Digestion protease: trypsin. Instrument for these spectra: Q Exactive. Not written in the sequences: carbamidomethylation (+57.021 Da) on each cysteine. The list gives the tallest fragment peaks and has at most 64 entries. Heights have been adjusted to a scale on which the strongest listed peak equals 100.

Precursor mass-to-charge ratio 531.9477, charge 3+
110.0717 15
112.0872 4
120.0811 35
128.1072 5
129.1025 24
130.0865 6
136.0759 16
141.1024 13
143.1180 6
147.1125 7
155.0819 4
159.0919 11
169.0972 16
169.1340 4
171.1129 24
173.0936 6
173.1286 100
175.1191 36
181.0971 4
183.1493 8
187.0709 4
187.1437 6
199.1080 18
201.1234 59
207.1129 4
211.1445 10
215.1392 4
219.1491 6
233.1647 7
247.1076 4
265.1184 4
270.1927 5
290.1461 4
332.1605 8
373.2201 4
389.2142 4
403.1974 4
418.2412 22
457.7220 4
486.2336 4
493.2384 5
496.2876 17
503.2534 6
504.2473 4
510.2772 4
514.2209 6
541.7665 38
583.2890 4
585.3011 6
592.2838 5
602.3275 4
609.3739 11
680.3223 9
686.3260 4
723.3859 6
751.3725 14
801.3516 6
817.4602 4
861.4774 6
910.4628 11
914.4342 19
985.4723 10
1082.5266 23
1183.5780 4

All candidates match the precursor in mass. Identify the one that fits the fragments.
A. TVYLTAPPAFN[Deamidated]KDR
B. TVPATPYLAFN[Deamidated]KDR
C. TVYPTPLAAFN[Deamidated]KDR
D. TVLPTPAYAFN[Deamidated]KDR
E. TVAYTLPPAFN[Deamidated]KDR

D

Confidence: 98%
Ion assignments: 112.0872 -> imm(R-NH3), 120.0811 -> imm(F), 136.0759 -> imm(Y), 141.1024 -> internal PA-CO, 169.0972 -> internal PA, 171.1129 -> internal PT-CO, 173.1286 -> a2, 175.1191 -> y1, 181.0971 -> internal PT-H2O, 183.1493 -> internal LP-CO, 199.1080 -> internal PT, 201.1234 -> b2, 211.1445 -> internal LP, 290.1461 -> y2, 332.1605 -> y5-NH3++, 403.1974 -> internal PAYA, 418.2412 -> y3, 457.7220 -> y7++, 493.2384 -> y8++, 541.7665 -> y9++, 583.2890 -> y10-H2O++, 751.3725 -> y6, 914.4342 -> y7, 985.4723 -> y8, 1082.5266 -> y9, 1183.5780 -> y10